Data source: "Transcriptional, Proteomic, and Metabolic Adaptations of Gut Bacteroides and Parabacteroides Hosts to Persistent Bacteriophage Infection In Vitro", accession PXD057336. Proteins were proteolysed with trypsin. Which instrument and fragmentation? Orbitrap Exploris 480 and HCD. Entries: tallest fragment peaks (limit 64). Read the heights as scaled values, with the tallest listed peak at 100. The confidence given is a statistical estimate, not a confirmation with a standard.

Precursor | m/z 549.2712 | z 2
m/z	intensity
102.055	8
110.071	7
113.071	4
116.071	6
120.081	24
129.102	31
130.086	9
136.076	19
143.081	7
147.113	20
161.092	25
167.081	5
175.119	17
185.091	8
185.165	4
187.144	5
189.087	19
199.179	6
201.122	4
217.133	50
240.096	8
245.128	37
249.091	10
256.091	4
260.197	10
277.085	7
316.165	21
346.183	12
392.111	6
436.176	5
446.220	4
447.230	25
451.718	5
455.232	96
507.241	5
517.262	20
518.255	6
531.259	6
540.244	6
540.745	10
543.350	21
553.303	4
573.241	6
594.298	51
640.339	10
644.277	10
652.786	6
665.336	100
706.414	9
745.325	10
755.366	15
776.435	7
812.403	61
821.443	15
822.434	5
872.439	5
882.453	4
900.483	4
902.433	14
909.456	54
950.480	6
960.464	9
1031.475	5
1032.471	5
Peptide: TSPFAFTGNR [confident, 99%]
Modified residues: none
Mass error: -2.1 ppm
Share of listed intensity explained: 59%
Bonds covered: 7 of 9
Measured neutral mass: 1096.528 Da
Fragment assignments:
102.055	8	n/a
110.071	7	n/a
113.071	4	n/a
116.071	6	n/a
120.081	24	F immonium
129.102	31	n/a
130.086	9	n/a
136.076	19	n/a
143.081	7	n/a
147.113	20	n/a
161.092	25	a2
167.081	5	internal SP-18
175.119	17	y1
185.091	8	internal SP
185.165	4	n/a
187.144	5	n/a
189.087	19	b2
199.179	6	n/a
201.122	4	n/a
217.133	50	internal PF-28
240.096	8	n/a
245.128	37	internal PF
249.091	10	n/a
256.091	4	n/a
260.197	10	n/a
277.085	7	n/a
316.165	21	internal PFA
346.183	12	y3
392.111	6	n/a
436.176	5	n/a
446.220	4	n/a
447.230	25	y4
451.718	5	n/a
455.232	96	y8(2+)
507.241	5	n/a
517.262	20	n/a
518.255	6	n/a
531.259	6	n/a
540.244	6	n/a
540.745	10	n/a
543.350	21	n/a
553.303	4	n/a
573.241	6	n/a
594.298	51	y5
640.339	10	n/a
644.277	10	n/a
652.786	6	n/a
665.336	100	y6
706.414	9	n/a
745.325	10	n/a
755.366	15	n/a
776.435	7	n/a
812.403	61	y7
821.443	15	n/a
822.434	5	n/a
872.439	5	n/a
882.453	4	n/a
900.483	4	n/a
902.433	14	n/a
909.456	54	y8
950.480	6	n/a
960.464	9	n/a
1031.475	5	n/a
1032.471	5	n/a
Likely also present: M[Oxidation]EDYPSVLK (2+, m/z 549.26): y1 147.113, y2 260.197, b2 277.085, b3 392.111, y5 543.350, y6 706.414, y7 821.443, y8 950.480